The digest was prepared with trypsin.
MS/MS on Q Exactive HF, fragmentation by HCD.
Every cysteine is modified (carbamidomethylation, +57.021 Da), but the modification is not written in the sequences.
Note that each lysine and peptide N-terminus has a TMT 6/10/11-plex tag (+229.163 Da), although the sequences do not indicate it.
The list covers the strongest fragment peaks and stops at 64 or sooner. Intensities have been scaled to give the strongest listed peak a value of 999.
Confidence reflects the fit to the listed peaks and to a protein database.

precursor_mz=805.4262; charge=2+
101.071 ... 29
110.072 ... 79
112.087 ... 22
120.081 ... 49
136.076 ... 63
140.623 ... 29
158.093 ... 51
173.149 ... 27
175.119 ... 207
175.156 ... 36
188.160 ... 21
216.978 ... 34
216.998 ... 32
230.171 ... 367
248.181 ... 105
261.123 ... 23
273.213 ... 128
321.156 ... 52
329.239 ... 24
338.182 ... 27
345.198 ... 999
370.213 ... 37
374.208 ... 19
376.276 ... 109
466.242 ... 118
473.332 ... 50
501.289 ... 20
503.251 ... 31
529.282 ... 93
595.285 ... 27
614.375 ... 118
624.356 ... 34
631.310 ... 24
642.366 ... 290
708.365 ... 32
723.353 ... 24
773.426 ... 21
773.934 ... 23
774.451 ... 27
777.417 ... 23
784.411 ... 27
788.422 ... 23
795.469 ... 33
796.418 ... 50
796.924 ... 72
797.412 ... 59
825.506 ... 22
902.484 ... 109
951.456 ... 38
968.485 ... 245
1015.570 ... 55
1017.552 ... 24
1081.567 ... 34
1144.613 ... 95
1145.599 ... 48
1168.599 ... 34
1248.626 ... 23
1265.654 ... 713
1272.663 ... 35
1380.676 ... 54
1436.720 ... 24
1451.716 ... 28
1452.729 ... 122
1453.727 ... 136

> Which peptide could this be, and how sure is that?
DPSLPYLEQYR - 99%

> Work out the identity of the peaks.
| m/z | ion |
|---|---|
| 101.071 | Imm-Q |
| 112.087 | Imm-R-17 |
| 136.076 | Imm-Y |
| 158.093 | y1-17 |
| 175.119 | y1 |
| 230.171 | tag ion |
| 261.123 | internal PY |
| 321.156 | y2-17 |
| 338.182 | y2 |
| 345.198 | b1 |
| 374.208 | internal LPY |
| 466.242 | y3 |
| 501.289 | a3 |
| 503.251 | internal PYLE |
| 529.282 | b3 |
| 595.285 | y4 |
| 614.375 | a4 |
| 624.356 | b4-18 |
| 631.310 | internal PYLEQ |
| 642.366 | b4 |
| 708.365 | y5 |
| 796.418 | precursor-18^2+ |
| 796.924 | precursor-18^2+ iso1 |
| 902.484 | b6 |
| 951.456 | y7-17 |
| 968.485 | y7 |
| 1015.570 | b7 |
| 1081.567 | y8 |
| 1144.613 | b8 |
| 1168.599 | y9 |
| 1248.626 | y10-17 |
| 1265.654 | y10 |
| 1272.663 | b9 |